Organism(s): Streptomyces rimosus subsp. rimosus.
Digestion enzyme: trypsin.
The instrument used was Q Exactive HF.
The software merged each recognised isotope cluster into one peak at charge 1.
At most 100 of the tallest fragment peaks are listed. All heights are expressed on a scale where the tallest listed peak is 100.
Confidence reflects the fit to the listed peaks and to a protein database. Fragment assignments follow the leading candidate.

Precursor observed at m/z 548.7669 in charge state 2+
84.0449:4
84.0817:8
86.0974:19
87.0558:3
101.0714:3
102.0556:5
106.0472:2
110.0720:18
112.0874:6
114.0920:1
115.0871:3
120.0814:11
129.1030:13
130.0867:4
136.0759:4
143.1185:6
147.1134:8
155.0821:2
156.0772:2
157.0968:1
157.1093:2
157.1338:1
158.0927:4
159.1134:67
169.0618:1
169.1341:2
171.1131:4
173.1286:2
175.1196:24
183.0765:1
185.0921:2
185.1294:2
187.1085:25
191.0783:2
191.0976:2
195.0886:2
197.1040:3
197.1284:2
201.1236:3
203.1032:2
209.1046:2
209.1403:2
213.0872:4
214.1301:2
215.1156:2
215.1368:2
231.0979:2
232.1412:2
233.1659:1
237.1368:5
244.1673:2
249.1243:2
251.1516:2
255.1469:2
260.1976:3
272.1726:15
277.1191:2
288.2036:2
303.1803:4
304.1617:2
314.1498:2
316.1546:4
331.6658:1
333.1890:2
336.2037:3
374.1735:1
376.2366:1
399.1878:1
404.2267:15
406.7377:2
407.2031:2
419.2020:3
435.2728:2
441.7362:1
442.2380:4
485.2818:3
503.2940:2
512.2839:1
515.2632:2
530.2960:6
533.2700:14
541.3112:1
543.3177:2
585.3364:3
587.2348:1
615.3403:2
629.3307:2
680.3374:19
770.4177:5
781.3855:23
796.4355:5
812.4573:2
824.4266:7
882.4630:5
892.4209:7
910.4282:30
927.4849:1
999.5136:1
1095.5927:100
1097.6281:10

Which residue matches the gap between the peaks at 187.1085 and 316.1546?
The observed gap, 129.0461, agrees with the residue mass of glutamate (E), 129.0426.

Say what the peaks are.
y1 175.1196, y2 232.1412, y3 303.1803, y4 404.2267, y5 533.2700, y6 680.3374, y7 781.3855, y8 910.4282, b2 187.1085, b3 316.1546, y1-H2O 157.1093, y1-NH3 158.0927, y2-H2O 214.1301, y2-NH3 215.1156, y5-H2O 515.2632, y6-H2O²⁺ 331.6658, y8-H2O 892.4209, b4-H2O 399.1878, a2 159.1134, int ET-CO 203.1032, int ET-H2O 213.0872, int ET 231.0979, int TF 249.1243, int FE 277.1191, E-H2O immonium 84.0449, E immonium 102.0556, R-NH3 immonium 112.0874, F immonium 120.0814

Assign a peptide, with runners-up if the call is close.
SVETFETAGR
ID confidence: 99%

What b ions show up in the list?
b2 and b3.

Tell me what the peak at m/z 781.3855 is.
For m/z 781.3855, the assignment is y7: the last 7 residues (TFETAGR), charge 1+.

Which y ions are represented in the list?
y1, y2, y3, y4, y5, y6, y7 and y8.

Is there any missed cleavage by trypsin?
The peptide contains none.